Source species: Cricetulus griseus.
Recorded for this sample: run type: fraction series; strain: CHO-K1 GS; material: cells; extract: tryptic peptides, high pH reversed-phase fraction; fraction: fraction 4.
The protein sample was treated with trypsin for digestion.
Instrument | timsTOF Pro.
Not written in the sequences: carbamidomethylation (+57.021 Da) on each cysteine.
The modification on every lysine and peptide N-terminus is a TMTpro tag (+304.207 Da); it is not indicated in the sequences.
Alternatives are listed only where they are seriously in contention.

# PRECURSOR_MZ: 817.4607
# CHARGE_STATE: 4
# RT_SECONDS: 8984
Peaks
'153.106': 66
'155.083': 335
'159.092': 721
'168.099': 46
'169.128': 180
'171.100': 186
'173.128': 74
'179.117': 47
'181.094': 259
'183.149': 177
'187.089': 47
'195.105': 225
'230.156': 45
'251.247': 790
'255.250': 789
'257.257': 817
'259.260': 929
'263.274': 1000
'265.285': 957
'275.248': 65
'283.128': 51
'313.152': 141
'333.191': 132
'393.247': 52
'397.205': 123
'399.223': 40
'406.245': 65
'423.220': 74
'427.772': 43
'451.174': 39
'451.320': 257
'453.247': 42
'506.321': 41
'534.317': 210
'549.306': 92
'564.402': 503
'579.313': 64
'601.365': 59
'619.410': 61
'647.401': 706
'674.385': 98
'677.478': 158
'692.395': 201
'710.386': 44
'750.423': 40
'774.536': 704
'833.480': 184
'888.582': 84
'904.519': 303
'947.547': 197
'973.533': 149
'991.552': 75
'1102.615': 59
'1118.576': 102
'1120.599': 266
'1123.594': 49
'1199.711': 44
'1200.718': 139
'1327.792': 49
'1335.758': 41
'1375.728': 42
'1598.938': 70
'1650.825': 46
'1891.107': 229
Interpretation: TQLWASEPGTPPVPTSLPSQNPILK
How sure: 99%
PTMs: only the fixed ones | Elemental formula: C137[13C]14H242N32[15N]4O43 | Calculated monoisotopic mass: 3265.8208 Da | Precursor error: -2.2 ppm | Matched intensity: 36% | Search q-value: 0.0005
Ions assigned: 159.09 immonium W | 313.15 PSQ internal | 399.22 PTSL internal | 451.32 y1 | 453.25 QNPI internal | 506.32 a2 | 534.32 b2 | 564.40 y2 | 579.31 PPVPTS internal | 619.41 a3 | 647.40 b3 | 677.48 y3 | 774.54 y4 | 833.48 b4 | 888.58 y5 | 904.52 b5 | 973.53 b6-H2O | 991.55 b6 | 1120.60 b7 | 1200.72 y8 | 1375.73 b10 | 1598.94 y12